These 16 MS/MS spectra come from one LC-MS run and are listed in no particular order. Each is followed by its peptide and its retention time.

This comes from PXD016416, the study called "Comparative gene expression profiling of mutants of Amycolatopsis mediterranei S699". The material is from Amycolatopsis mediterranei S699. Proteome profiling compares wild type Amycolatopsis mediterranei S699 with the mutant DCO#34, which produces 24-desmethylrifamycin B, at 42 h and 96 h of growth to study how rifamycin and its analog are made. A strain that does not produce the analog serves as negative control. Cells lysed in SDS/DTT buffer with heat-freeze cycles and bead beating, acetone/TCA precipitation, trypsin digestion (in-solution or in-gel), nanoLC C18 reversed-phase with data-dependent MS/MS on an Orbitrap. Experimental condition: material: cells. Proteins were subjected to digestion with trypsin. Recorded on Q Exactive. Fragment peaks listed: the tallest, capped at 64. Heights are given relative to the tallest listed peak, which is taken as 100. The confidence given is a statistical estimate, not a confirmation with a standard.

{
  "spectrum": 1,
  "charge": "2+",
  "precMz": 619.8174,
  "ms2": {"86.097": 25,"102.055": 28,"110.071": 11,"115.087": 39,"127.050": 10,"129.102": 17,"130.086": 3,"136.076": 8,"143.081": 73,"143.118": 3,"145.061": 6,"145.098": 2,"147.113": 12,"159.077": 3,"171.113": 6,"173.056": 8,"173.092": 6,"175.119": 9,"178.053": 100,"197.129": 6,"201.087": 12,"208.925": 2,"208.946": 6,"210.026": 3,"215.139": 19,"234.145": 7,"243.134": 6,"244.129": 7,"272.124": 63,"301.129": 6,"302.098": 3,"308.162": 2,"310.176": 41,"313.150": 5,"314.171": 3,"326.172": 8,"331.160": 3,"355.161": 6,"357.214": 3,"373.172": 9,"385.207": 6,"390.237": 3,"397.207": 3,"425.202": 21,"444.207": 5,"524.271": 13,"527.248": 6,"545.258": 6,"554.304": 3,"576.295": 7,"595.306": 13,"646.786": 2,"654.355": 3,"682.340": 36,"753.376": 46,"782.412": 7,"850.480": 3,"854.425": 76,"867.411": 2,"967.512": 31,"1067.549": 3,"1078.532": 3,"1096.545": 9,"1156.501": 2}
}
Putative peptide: AAELTASAVDYK (99%)
Explained peaks: {"86.10": "immonium L/I", "102.06": "immonium E", "115.09": "a2", "129.10": "y1-H2O", "130.09": "y1-NH3", "136.08": "immonium Y", "143.08": "b2", "143.12": "int(AV-CO)", "145.10": "int(TA-CO)", "147.11": "y1", "159.08": "int(AS)", "171.11": "int(AV)", "173.09": "int(TA)", "197.13": "int(LT-H2O)", "201.09": "int(AE)", "215.14": "int(LT)", "243.13": "int(EL)", "244.13": "a3", "272.12": "b3", "310.18": "y2", "314.17": "int(AEL)", "331.16": "int(TASA)", "357.21": "a4", "373.17": "int(SAVD)", "385.21": "b4", "425.20": "y3", "524.27": "y4", "595.31": "y5", "682.34": "y6", "753.38": "y7", "854.43": "y8", "967.51": "y9", "1078.53": "y10-H2O", "1096.55": "y10"}
Eluted at 34.0 min

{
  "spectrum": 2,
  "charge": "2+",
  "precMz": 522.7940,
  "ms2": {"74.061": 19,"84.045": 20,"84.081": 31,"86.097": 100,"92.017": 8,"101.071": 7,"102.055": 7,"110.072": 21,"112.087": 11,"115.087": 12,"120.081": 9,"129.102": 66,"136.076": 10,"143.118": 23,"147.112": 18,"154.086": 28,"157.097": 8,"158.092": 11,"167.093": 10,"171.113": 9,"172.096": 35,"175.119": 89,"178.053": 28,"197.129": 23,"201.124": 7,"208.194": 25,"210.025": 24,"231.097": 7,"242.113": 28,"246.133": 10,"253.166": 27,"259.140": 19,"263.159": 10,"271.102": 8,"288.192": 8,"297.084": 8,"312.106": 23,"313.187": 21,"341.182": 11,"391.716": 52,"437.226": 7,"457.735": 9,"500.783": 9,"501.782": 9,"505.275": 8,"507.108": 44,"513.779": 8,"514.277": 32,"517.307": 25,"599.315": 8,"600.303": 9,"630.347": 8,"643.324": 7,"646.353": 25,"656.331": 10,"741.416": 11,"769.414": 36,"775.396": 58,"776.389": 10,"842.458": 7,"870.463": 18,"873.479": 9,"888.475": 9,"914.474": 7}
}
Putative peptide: LREEAGITR (99%)
Explained peaks: {"74.06": "immonium T", "84.05": "immonium E-H2O", "86.10": "immonium L/I", "102.06": "immonium E", "112.09": "immonium R-NH3", "158.09": "y1-NH3", "175.12": "y1", "253.17": "b2-NH3", "259.14": "y2-NH3", "457.74": "y8-NH3++", "513.78": "parent-H2O++", "514.28": "parent-NH3++", "517.31": "y5", "599.32": "b5", "646.35": "y6", "656.33": "b6", "769.41": "b7", "775.40": "y7", "870.46": "b8", "914.47": "y8-NH3"}
Eluted at 31.7 min

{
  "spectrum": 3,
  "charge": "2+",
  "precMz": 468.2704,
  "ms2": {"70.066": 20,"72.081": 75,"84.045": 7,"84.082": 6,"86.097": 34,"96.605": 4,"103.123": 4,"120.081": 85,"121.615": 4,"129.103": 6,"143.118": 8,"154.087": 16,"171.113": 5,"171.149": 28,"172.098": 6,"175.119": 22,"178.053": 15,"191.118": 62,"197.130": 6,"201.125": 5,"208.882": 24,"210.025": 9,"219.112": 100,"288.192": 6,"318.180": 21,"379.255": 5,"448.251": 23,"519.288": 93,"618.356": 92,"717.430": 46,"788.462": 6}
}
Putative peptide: FAVVATTAR (99%)
Explained peaks: {"72.08": "immonium V", "120.08": "immonium F", "143.12": "int(AV-CO)", "171.11": "int(AV)", "175.12": "y1", "191.12": "a2", "219.11": "b2", "318.18": "b3", "448.25": "y4", "519.29": "y5", "618.36": "y6", "717.43": "y7", "788.46": "y8"}
Eluted at 32.0 min

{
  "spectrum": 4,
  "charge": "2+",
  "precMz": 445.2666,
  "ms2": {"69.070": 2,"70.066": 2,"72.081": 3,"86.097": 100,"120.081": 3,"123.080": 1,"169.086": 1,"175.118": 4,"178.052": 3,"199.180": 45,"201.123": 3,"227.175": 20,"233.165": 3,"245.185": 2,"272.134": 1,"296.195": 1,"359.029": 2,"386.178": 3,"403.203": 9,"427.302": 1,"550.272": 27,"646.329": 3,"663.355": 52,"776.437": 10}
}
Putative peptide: ILLFNNR (99%)
Explained peaks: {"86.10": "immonium L/I", "120.08": "immonium F", "175.12": "y1", "199.18": "a2", "227.18": "b2", "272.13": "y2-NH3", "386.18": "y3-NH3", "403.20": "y3", "550.27": "y4", "646.33": "y5-NH3", "663.36": "y5", "776.44": "y6"}
Eluted at 50.8 min

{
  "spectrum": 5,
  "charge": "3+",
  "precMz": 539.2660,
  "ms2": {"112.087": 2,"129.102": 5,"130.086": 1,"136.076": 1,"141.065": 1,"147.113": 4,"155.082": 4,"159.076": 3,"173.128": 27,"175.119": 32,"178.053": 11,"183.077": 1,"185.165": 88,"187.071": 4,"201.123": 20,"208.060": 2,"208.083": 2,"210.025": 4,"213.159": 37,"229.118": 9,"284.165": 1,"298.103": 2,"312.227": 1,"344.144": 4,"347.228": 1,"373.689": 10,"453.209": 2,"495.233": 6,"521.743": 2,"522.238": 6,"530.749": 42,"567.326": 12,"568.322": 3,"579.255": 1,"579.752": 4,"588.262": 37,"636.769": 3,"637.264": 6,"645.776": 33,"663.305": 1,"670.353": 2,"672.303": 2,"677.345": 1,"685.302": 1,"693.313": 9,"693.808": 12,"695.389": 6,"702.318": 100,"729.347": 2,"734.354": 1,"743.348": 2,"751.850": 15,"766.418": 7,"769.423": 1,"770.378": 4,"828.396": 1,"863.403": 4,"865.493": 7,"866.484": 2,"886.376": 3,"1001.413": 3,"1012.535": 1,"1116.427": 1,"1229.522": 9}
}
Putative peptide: LVLDDAGGEHRYDR (99%)
Explained peaks: {"112.09": "immonium R-NH3", "136.08": "immonium Y", "159.08": "int(DA-CO)", "175.12": "y1", "185.17": "a2", "187.07": "int(DA)", "201.12": "int(LD-CO)", "213.16": "b2", "229.12": "int(LD)", "344.14": "int(LDD)", "373.69": "y5++", "453.21": "y3", "495.23": "y8++", "521.74": "y9-H2O++", "522.24": "y9-NH3++", "530.75": "y9++", "579.26": "y10-H2O++", "579.75": "y10-NH3++", "588.26": "y10++", "636.77": "y11-H2O++", "637.26": "y11-NH3++", "645.78": "y11++", "693.31": "y12-H2O++", "693.81": "y12-NH3++", "702.32": "y12++", "729.35": "y5-NH3", "751.85": "y13++"}
Eluted at 30.5 min

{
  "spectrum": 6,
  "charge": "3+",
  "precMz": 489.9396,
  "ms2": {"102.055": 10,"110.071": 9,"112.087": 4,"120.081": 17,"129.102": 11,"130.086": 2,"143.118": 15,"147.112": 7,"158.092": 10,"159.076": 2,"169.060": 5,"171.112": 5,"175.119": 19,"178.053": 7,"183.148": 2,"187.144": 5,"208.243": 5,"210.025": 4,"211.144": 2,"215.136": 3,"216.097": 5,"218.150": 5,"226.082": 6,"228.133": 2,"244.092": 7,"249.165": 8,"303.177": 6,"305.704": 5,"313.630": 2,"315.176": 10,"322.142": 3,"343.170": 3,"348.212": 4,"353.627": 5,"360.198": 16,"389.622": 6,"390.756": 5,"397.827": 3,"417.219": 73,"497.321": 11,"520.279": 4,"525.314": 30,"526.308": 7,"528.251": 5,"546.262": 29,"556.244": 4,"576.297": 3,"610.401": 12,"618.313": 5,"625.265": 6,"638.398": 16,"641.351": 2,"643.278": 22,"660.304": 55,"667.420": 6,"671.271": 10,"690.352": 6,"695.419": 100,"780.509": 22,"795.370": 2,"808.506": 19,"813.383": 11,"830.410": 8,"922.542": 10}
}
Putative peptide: TGRPIIGINEGGGAR (99%)
Explained peaks: {"102.06": "immonium E", "112.09": "immonium R-NH3", "143.12": "int(IG-CO)", "158.09": "b3++", "159.08": "b2", "171.11": "int(IG)", "175.12": "y1", "183.15": "int(PI-CO)", "211.14": "int(PI)", "216.10": "int(NE-CO)", "226.08": "int(NE-H2O)", "228.13": "int(IN)", "244.09": "int(NE)", "303.18": "y3", "315.18": "b3", "322.14": "y7-NH3++", "343.17": "y4-NH3", "348.21": "b7++", "360.20": "y4", "417.22": "y5", "497.32": "a5", "520.28": "y11-NH3++", "525.31": "b5", "528.25": "y6-H2O", "546.26": "y6", "610.40": "a6", "638.40": "b6", "643.28": "y7-NH3", "660.30": "y7", "667.42": "a7", "695.42": "b7", "780.51": "a8", "808.51": "b8", "813.38": "y9-NH3", "830.41": "y9", "922.54": "b9"}
Eluted at 31.6 min

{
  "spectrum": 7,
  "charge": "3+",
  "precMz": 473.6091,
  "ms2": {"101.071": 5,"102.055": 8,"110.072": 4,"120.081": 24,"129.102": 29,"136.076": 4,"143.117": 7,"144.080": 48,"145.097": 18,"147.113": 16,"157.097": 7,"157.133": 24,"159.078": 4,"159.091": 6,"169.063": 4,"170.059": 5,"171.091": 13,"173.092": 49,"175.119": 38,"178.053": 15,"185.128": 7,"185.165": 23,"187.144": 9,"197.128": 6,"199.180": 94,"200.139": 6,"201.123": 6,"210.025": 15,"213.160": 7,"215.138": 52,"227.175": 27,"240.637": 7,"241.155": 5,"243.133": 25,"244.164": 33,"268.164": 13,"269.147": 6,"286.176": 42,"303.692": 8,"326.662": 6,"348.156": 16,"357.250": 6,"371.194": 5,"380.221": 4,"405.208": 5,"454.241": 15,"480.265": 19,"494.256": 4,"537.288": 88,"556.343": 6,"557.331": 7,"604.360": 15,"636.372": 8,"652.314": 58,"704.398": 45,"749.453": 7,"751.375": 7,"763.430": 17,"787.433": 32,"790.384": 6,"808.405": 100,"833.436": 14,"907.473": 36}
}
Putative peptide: LLTALVGVDGPAHR (99%)
Explained peaks: {"110.07": "immonium H", "129.10": "int(VG-CO)", "145.10": "int(TA-CO)", "157.10": "int(VG)", "157.13": "int(AL-CO)", "173.09": "int(TA)", "175.12": "y1", "185.13": "int(AL)", "185.17": "int(LV-CO)", "187.14": "int(LT-CO)", "197.13": "int(LT-H2O)", "199.18": "a2", "213.16": "int(LV)", "215.14": "int(LT)", "227.18": "b2", "240.64": "y4++", "268.16": "int(LTA-H2O)", "269.15": "y5++", "286.18": "int(LTA)", "326.66": "y6++", "371.19": "int(VGVD)", "454.24": "y9++", "480.27": "y4", "537.29": "y5", "652.31": "y6", "808.41": "y8", "907.47": "y9"}
Eluted at 41.2 min

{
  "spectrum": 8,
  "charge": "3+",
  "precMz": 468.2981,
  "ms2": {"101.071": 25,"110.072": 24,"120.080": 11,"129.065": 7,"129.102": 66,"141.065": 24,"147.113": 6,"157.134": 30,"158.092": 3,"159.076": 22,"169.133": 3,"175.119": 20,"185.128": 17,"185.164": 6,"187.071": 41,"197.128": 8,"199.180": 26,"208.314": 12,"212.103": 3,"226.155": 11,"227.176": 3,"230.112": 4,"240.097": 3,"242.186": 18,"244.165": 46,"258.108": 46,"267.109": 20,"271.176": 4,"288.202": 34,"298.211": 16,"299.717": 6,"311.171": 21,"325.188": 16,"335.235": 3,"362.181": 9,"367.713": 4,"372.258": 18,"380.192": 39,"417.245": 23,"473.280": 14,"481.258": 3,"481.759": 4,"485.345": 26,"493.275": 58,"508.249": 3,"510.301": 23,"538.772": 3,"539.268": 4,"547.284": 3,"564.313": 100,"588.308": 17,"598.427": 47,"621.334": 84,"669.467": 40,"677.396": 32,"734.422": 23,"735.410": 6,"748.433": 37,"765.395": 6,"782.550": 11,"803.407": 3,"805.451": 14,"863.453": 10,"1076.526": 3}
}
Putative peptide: HEILQLALLKPK (99%)
Explained peaks: {"101.07": "immonium Q", "110.07": "immonium H", "129.10": "y1-H2O", "147.11": "y1", "226.16": "y2-H2O", "244.17": "y2", "267.11": "b2", "298.21": "int(LAL)", "299.72": "y5++", "311.17": "b5++", "335.24": "y6++", "362.18": "b3-H2O", "367.71": "b6++", "372.26": "y3", "380.19": "b3", "485.35": "y4", "493.28": "b4", "598.43": "y5", "621.33": "b5", "669.47": "y6", "734.42": "b6", "782.55": "y7", "805.45": "b7"}
Looks chimeric with: ADALFEIR/2 at m/z 467.75, with y1 175.12, b2 187.07, b3 258.11, y2 288.20, y3 417.25, y4 564.31, y5 677.40, y6 748.43
Eluted at 42.4 min

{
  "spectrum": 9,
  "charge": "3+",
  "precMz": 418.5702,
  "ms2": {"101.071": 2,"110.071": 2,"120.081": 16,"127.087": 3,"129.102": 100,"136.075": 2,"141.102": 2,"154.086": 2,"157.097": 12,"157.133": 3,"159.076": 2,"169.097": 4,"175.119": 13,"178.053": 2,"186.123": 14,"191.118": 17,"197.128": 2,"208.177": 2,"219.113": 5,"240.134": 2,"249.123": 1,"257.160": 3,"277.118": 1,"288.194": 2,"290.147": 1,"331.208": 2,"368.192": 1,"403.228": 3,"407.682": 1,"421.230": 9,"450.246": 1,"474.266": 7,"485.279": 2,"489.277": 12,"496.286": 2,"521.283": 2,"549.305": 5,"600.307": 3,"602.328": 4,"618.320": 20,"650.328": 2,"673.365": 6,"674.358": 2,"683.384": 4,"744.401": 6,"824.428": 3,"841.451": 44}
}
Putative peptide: GVAGKPAAQALDR (99%)
Explained peaks: {"101.07": "immonium Q", "129.10": "a2", "141.10": "int(PA-CO)", "157.10": "b2", "169.10": "int(PA)", "175.12": "y1", "186.12": "int(GK)", "240.13": "int(PAA)", "257.16": "int(AGK)", "290.15": "y2", "368.19": "int(PAAQ)", "403.23": "y3", "421.23": "y8++", "474.27": "y4", "485.28": "y9++", "549.31": "y11++", "602.33": "y5", "673.37": "y6", "744.40": "y7", "824.43": "y8-NH3", "841.45": "y8"}
Eluted at 26.4 min

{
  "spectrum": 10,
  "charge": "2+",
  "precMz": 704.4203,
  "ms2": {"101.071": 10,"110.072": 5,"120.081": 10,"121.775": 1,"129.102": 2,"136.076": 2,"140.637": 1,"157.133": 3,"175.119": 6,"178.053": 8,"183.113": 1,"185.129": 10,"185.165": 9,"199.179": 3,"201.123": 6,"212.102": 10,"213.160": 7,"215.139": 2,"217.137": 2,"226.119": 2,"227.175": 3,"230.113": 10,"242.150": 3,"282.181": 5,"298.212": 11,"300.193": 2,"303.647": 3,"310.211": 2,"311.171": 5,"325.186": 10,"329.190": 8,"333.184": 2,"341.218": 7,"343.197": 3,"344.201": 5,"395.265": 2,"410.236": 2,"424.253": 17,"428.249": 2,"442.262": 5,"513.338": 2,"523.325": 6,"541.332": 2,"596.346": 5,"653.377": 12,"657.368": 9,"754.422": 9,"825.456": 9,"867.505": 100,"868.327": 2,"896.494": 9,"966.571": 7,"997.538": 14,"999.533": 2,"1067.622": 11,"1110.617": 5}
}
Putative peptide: ALIITAATGPVAPGR (99%)
Explained peaks: {"157.13": "a2", "175.12": "y1", "185.13": "b2", "212.10": "int(ATG-H2O)", "226.12": "int(APG)", "230.11": "int(ATG)", "298.21": "b3", "325.19": "int(GPVA)", "329.19": "y3", "596.35": "y6", "653.38": "y7", "754.42": "y8", "825.46": "y9", "896.49": "y10", "997.54": "y11", "1110.62": "y12"}
Looks chimeric with: VLQTVPLPQVSAR/2 at m/z 704.42, with b2 213.16, b3 341.22, b4 442.26, b5 541.33, y6 657.37, y8 867.51, y9 966.57, y10 1067.62
Eluted at 42.0 min

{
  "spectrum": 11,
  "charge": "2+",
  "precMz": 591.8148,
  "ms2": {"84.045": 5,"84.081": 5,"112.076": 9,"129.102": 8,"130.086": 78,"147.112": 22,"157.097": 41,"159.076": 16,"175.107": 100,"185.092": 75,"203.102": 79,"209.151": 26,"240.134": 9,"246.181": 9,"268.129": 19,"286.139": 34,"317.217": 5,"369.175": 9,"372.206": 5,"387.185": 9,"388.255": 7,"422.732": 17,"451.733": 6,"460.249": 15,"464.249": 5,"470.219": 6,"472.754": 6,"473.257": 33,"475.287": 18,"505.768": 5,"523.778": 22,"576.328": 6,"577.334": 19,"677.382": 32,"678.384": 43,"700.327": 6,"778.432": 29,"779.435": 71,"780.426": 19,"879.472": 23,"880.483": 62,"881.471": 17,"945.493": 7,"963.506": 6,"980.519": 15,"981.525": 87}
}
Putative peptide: TTTTTTTSAAVK (99%)
Explained peaks: {"84.08": "immonium K-NH3", "129.10": "y1-H2O", "130.09": "y1-NH3", "147.11": "y1", "159.08": "int(SA)", "175.11": "a2", "185.09": "b2-H2O", "203.10": "b2", "246.18": "y2", "286.14": "b3-H2O", "317.22": "y3", "387.19": "b4-H2O", "388.26": "y4", "475.29": "y5", "576.33": "y6", "677.38": "y7", "778.43": "y8", "879.47": "y9", "963.51": "y10-NH3", "980.52": "y10"}
Eluted at 22.1 min

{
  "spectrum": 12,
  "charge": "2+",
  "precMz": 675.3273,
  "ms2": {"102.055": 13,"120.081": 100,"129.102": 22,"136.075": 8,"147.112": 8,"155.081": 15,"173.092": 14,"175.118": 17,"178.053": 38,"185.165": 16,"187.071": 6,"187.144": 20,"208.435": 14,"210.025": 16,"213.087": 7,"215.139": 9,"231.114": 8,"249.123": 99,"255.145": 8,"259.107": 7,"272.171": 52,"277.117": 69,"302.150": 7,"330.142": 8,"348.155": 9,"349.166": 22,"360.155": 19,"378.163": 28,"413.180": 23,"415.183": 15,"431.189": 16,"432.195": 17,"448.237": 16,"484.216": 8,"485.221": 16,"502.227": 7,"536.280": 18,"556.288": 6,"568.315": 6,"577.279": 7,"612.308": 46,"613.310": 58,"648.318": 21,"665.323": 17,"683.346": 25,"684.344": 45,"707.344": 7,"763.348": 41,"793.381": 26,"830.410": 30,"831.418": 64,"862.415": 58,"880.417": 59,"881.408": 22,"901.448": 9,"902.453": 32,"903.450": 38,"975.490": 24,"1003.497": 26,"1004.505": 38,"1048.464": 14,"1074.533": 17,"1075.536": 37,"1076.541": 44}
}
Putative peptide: EFATAFAGGPEPR (99%)
Explained peaks: {"102.06": "a1", "120.08": "immonium F", "175.12": "y1", "249.12": "a2", "255.15": "y2-NH3", "259.11": "b2-H2O", "272.17": "y2", "277.12": "b2", "330.14": "b3-H2O", "348.16": "b3", "431.19": "b4-H2O", "502.23": "b5-H2O", "612.31": "y6", "683.35": "y7", "830.41": "y8", "901.45": "y9"}
Eluted at 46.7 min

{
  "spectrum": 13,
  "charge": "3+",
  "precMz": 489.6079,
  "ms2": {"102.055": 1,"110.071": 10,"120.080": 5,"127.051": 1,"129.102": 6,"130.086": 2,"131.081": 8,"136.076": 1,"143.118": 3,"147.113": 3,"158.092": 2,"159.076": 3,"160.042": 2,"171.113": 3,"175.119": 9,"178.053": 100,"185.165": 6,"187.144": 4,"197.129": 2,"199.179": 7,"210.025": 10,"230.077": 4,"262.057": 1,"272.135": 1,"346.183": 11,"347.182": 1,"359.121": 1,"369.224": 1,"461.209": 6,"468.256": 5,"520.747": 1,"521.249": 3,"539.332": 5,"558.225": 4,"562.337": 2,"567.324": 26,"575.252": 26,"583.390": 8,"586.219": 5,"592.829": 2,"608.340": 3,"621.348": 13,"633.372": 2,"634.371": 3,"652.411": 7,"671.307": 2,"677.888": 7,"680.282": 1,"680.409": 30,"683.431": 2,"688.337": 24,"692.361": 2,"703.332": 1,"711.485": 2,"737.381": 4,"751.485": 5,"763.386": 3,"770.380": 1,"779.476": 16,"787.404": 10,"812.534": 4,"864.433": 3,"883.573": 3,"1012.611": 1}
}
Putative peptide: DRPVVIVINDNGR (99%)
Explained peaks: {"158.09": "y1-NH3", "175.12": "y1", "272.14": "b2", "346.18": "y3", "461.21": "y4", "468.26": "b4", "539.33": "a5", "558.23": "y5-NH3", "567.32": "b5", "575.25": "y5", "652.41": "a6", "671.31": "y6-NH3", "680.41": "b6", "688.34": "y6", "751.49": "a7", "770.38": "y7-NH3", "779.48": "b7", "787.40": "y7"}
Eluted at 35.9 min

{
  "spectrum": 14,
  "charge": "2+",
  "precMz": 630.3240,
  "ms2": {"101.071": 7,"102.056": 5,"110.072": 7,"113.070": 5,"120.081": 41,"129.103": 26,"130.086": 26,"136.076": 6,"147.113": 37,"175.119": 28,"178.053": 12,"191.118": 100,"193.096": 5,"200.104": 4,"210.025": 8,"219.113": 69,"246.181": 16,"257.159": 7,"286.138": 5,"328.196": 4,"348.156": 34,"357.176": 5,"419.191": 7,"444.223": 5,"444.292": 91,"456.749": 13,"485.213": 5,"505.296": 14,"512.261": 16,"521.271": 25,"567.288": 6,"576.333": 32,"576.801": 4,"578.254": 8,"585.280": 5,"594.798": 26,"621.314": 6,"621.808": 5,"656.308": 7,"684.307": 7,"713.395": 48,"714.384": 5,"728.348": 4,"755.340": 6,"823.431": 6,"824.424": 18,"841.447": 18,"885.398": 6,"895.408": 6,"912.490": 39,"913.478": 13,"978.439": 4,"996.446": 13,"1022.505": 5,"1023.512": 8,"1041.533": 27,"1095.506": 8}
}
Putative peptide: AFEAQHAGTTVK (99%)
Explained peaks: {"101.07": "immonium Q", "102.06": "immonium E", "110.07": "immonium H", "120.08": "immonium F", "129.10": "y1-H2O", "130.09": "y1-NH3", "147.11": "y1", "191.12": "a2", "200.10": "int(AQ)", "219.11": "b2", "246.18": "y2", "348.16": "b3", "419.19": "b4", "456.75": "y9++", "505.30": "y5", "512.26": "y10-H2O++", "521.27": "y10++", "576.33": "y6", "594.80": "y11++", "621.31": "parent-H2O++", "621.81": "parent-NH3++", "684.31": "b6", "713.40": "y7", "755.34": "b7", "823.43": "y8-H2O", "824.42": "y8-NH3", "841.45": "y8", "895.41": "b9-H2O", "912.49": "y9", "996.45": "b10-H2O", "1023.51": "y10-H2O", "1041.53": "y10", "1095.51": "b11-H2O"}
Eluted at 24.8 min

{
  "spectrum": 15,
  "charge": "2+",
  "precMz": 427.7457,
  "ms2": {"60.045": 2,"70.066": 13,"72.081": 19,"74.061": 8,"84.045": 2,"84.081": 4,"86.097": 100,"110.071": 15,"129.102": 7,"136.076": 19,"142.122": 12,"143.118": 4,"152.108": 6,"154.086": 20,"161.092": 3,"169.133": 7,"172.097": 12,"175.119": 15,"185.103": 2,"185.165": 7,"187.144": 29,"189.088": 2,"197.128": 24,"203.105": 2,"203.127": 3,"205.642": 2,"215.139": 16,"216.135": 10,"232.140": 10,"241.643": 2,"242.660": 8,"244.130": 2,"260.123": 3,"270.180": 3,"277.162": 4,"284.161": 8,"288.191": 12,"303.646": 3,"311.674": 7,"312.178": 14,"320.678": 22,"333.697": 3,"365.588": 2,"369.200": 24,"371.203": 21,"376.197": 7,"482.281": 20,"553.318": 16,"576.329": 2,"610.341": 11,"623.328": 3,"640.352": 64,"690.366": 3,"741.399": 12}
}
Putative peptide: LTSALHGR (99%)
Explained peaks: {"60.05": "immonium S", "74.06": "immonium T", "86.10": "immonium L/I", "110.07": "immonium H", "161.09": "int(TS-CO)", "175.12": "y1", "187.14": "a2", "189.09": "int(TS)", "197.13": "b2-H2O", "215.14": "b2", "232.14": "y2", "241.64": "y4++", "260.12": "int(TSA)", "277.16": "y5++", "284.16": "b3-H2O", "311.67": "y6-H2O++", "312.18": "b6++", "320.68": "y6++", "369.20": "y3", "371.20": "y7++", "482.28": "y4", "553.32": "y5", "623.33": "y6-NH3", "640.35": "y6", "741.40": "y7"}
Eluted at 22.9 min

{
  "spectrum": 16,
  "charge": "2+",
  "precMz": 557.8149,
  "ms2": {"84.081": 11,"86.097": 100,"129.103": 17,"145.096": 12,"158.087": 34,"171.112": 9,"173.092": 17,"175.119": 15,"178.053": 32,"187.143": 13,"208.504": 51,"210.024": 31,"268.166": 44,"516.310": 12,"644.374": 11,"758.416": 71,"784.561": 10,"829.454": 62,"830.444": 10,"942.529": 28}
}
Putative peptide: ATLANQEVIR (99%)
Explained peaks: {"86.10": "immonium L/I", "145.10": "a2", "173.09": "b2", "175.12": "y1", "268.17": "b3-H2O", "516.31": "y4", "644.37": "y5", "758.42": "y6", "829.45": "y7", "942.53": "y8"}
Eluted at 31.5 min